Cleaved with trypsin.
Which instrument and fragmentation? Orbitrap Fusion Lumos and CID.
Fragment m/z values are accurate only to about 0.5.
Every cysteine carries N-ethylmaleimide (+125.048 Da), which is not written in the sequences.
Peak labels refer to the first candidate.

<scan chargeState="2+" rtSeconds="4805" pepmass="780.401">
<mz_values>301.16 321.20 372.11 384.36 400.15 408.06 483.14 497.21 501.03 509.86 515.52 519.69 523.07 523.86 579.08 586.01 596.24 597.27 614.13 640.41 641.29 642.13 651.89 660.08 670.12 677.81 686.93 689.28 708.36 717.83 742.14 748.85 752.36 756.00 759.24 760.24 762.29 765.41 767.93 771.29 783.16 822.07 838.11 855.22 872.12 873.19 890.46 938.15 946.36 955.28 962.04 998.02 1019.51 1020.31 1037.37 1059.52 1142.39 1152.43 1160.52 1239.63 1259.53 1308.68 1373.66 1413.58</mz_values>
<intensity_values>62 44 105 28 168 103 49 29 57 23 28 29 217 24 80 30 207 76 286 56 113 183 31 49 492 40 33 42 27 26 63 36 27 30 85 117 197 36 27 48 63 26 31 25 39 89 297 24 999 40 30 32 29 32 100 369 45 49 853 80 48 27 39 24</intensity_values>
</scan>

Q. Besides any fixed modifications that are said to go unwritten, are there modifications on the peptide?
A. No.

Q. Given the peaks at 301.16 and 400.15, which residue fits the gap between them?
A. Here the gap is 98.99, a match for valine (V) with its residue mass of 99.07.

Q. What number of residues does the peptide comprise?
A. Residue count: 14.

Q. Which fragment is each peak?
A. 321.20: y3 +SSK; 408.06: y4 +S; 523.07: y5 +D; 670.12: y6 +F; 783.16: y7 +L; 946.36: y8 +Y; 1059.52: y9 +L; 1160.52: y10 +T; 1259.53: y11 +V; 1373.66: y12 +N; 301.16: b3 +VSN; 400.15: b4 +V; 501.03: b5 +T; 614.13: b6 +L; 890.46: b8 +YL; 1037.37: b9 +F; 1152.43: b10 +D; 1239.63: b11 +S; 1413.58: b13 +SS; 765.41: y7-H2O; 1142.39: y10-H2O; 483.14: b5-H2O; 596.24: b6-H2O; 759.24: b7-H2O; 760.24: b7-NH3; 873.19: b8-NH3; 1019.51: b9-H2O; 1020.31: b9-NH3; 1308.68: b12-H2O; 372.11: a4; 771.29: parent-H2O^2

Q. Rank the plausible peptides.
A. VSNVTLYLFDSSSK (0.99)

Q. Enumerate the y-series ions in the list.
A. y3, y4, y5, y6, y7, y8, y9, y10, y11 and y12.